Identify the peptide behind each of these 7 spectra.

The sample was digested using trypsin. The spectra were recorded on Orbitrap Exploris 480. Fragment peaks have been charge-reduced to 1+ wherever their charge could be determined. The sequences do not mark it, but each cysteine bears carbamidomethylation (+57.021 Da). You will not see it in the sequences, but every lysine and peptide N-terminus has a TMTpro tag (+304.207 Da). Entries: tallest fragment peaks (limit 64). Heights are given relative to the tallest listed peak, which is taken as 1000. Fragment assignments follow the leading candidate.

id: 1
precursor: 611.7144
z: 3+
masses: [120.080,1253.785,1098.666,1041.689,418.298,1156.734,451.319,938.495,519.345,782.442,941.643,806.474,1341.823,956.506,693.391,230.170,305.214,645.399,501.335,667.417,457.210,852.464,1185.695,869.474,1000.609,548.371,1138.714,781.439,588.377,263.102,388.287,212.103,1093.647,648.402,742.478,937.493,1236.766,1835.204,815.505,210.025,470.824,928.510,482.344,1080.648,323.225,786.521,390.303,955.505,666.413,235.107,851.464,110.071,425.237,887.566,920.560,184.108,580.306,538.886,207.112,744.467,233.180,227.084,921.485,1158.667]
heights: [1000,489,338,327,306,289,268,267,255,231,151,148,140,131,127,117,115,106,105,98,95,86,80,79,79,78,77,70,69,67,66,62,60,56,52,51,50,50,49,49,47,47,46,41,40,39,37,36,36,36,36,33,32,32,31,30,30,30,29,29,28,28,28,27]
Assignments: 451.319 is y1+; 588.377 is y2+; 645.399 is y3+; 744.467 is y4+; 815.505 is y5+; 580.306 is b2+; 693.391 is b3+; 806.474 is b4+; 742.478 is b4-CH4SO+; 1000.609 is b6-H2O+; 110.071 is imm H; 305.214 is tag ion
Likeliest peptide: M(+15.99)QLLIVAVGHK (strong)
Mods: oxidation on M1
Theoretical neutral mass: 1832.1203 Da
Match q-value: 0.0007

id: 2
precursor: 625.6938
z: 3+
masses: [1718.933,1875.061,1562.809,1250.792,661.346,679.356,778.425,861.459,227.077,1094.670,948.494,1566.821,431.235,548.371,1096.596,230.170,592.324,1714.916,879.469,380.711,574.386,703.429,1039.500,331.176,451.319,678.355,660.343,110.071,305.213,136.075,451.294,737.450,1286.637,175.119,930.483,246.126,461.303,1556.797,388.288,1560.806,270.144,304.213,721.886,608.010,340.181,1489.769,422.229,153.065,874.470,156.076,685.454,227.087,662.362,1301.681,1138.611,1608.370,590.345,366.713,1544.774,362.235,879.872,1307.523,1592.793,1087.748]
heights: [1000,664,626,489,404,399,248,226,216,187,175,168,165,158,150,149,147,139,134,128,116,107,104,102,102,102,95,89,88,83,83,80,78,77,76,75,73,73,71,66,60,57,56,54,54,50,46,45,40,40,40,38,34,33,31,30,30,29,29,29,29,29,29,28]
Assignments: 451.319 is y1+; 304.213 is y2++; 1138.611 is y7+; 1301.681 is y8+; 362.235 is b1+; 461.303 is b2+; 574.386 is b3+; 737.450 is b4+; 1875.061 is parent+; 136.075 is imm Y; 305.213 is tag ion
Likeliest peptide: GVLYMEGVDRK (strong)
Mods: only the fixed ones
Theoretical neutral mass: 1874.0581 Da
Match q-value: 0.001

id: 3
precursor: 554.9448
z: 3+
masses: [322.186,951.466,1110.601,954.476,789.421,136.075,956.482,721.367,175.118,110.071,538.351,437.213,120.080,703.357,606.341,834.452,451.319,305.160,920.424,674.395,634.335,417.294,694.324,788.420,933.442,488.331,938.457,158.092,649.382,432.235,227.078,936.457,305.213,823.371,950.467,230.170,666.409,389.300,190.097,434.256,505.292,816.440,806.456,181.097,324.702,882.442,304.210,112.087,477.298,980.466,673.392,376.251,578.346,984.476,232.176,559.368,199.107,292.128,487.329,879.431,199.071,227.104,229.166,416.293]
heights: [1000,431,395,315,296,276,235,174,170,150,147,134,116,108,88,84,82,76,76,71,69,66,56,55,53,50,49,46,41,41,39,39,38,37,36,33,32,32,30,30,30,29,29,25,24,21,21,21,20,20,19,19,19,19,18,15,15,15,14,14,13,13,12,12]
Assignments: 175.118 is y1+; 432.235 is y3+; 694.324 is y5+; 823.371 is y6+; 920.424 is y7+; 376.251 is b1+; 477.298 is b2+; 606.341 is b3+; 158.092 is y1-NH3+; 578.346 is a3+; 110.071 is imm H; 112.087 is imm R-NH3; 120.080 is imm F; 305.213 is tag ion
Likeliest peptide: ATEHPEFDAWR (strong)
Mods: only the fixed ones
Theoretical neutral mass: 1661.8123 Da
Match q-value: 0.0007

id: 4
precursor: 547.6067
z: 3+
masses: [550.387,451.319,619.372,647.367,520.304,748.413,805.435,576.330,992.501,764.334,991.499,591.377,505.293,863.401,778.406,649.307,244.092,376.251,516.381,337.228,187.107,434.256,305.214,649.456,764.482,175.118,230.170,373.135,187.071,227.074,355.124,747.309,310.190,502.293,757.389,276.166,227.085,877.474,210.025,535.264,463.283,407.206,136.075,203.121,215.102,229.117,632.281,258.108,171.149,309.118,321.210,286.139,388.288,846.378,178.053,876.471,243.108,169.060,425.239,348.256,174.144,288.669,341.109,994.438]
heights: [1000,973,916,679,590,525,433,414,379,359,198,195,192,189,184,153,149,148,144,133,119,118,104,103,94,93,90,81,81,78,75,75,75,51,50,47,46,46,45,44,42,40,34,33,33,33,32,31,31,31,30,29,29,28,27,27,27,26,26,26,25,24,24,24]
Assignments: 175.118 is y1+; 276.166 is y2+; 407.206 is y3+; 535.264 is y4+; 649.307 is y5+; 764.334 is y6+; 863.401 is y7+; 994.438 is y8+; 434.256 is b1+; 505.293 is b2+; 576.330 is b3+; 647.367 is b4+; 778.406 is b5+; 877.474 is b6+; 992.501 is b7+; 632.281 is y5-NH3+; 747.309 is y6-NH3+; 846.378 is y7-NH3+; 619.372 is a4+; 305.214 is tag ion
Likeliest peptide: EAAAMVDNQMTR (very strong)
Mods: only the fixed ones
Theoretical neutral mass: 1639.7983 Da
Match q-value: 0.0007

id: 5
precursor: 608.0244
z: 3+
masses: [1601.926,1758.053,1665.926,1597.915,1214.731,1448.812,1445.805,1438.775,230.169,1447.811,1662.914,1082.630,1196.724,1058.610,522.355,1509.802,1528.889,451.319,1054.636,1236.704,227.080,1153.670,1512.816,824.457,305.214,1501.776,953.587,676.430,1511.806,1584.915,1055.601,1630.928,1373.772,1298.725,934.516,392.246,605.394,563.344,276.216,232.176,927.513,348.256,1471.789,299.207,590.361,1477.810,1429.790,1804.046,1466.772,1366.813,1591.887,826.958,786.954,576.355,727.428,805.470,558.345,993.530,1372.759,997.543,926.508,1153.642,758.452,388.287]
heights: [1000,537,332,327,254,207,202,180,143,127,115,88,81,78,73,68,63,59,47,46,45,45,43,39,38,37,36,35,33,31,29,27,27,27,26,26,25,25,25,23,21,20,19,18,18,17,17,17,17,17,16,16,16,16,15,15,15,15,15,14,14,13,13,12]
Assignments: 451.319 is y1+; 522.355 is y2+; 392.246 is b1+; 953.587 is b3+; 1082.630 is b4+; 1153.670 is b5+; 605.394 is y3-CH4SO+; 676.430 is y4-CH4SO+; 805.470 is y5-CH4SO+; 934.516 is y6-CH4SO+; 1366.813 is y7-CH4SO+; 1236.704 is b6-CH4SO+; 1054.636 is a4+; 305.214 is tag ion
Likeliest peptide: SKEEAM(+15.99)AK (strong)
Mods: oxidation on M6
Theoretical neutral mass: 1821.0488 Da
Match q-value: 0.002

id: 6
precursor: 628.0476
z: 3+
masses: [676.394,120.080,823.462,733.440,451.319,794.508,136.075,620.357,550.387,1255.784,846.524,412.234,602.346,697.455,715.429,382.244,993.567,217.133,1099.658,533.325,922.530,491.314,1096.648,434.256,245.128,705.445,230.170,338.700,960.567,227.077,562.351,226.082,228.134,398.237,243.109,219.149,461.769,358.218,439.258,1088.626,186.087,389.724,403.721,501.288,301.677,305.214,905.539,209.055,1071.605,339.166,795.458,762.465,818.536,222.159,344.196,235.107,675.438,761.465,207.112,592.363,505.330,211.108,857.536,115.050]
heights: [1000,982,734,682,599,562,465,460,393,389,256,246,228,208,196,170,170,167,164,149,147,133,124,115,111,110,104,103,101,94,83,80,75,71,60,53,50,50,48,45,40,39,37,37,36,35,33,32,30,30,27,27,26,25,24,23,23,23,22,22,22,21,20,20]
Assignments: 451.319 is y1+; 550.387 is y2+; 697.455 is y3+; 794.508 is y4+; 434.256 is b1+; 533.325 is b2+; 620.357 is b3+; 733.440 is b4+; 846.524 is b5+; 960.567 is b6+; 1088.626 is b7+; 905.539 is y5-NH3+; 602.346 is b3-H2O+; 715.429 is b4-H2O+; 1071.605 is b7-NH3+; 505.330 is a2+; 592.363 is a3+; 705.445 is a4+; 217.133 is internal PF-CO; 228.134 is internal LN; 243.109 is internal NQ; 245.128 is internal PF; 344.196 is internal PFV; 120.080 is imm F; 305.214 is tag ion
Likeliest peptide: EVSLLNQPFVK (very strong)
Mods: only the fixed ones
Theoretical neutral mass: 1881.1221 Da
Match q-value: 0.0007

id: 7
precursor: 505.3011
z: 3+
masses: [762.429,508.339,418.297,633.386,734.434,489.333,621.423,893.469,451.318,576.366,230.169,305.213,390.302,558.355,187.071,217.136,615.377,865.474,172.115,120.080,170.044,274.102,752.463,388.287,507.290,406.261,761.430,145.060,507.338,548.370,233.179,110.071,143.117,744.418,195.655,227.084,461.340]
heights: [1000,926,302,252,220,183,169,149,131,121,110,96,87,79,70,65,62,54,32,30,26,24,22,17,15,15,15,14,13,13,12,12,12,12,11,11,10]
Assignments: 451.318 is y1+; 508.339 is y2+; 621.423 is y3+; 418.297 is b1+; 489.333 is b2+; 893.469 is b6+; 390.302 is a1+; 461.340 is a2+; 865.474 is a6+; 187.071 is internal GE; 305.213 is tag ion
Likeliest peptide: IAAGEM(+15.99)LGK (very strong)
Mods: oxidation on M6
Theoretical neutral mass: 1512.8831 Da
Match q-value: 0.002